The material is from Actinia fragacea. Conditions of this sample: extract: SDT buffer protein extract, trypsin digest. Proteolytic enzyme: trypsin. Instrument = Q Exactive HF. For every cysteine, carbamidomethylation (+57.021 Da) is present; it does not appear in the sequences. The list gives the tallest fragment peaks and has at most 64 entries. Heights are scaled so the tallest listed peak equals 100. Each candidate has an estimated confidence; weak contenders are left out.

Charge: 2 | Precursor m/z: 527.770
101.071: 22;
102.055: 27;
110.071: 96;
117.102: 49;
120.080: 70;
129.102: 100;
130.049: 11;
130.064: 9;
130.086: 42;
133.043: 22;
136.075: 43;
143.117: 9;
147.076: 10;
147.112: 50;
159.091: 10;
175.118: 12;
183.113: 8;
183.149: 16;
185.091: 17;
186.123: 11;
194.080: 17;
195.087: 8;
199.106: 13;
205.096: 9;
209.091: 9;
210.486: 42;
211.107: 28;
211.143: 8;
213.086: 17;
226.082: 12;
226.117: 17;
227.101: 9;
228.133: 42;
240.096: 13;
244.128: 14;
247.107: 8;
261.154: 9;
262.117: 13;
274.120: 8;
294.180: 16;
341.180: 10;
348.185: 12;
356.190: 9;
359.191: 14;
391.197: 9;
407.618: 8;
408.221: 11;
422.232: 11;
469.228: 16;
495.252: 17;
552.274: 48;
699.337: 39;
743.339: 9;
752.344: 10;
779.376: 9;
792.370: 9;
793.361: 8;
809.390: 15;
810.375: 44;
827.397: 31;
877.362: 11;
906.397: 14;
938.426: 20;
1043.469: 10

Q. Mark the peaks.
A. 101.07 (Q immonium), 120.08 (F immonium), 129.10 (y1-H2O+), 130.09 (y1-NH3+), 147.11 (y1+), 211.11 (b2-NH3+), 228.13 (b2+), 294.18 (y2+), 356.19 (b3+), 391.20 (y3-NH3+), 408.22 (y3+), 469.23 (y8-H2O++), 495.25 (y4+), 552.27 (y5+), 699.34 (y6+), 743.34 (b7-H2O+), 809.39 (y7-H2O+), 810.38 (y7-NH3+), 827.40 (y7+), 938.43 (y8-NH3+)

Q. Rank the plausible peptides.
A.
- VQQFGSNFK | 99%

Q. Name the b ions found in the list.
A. b2 and b3.

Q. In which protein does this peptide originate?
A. GTP cyclohydrolase 1 feedback regulatory protein (LOC116296973, A0A6P8I8H8, Actinia tenebrosa), residues 37 to 45.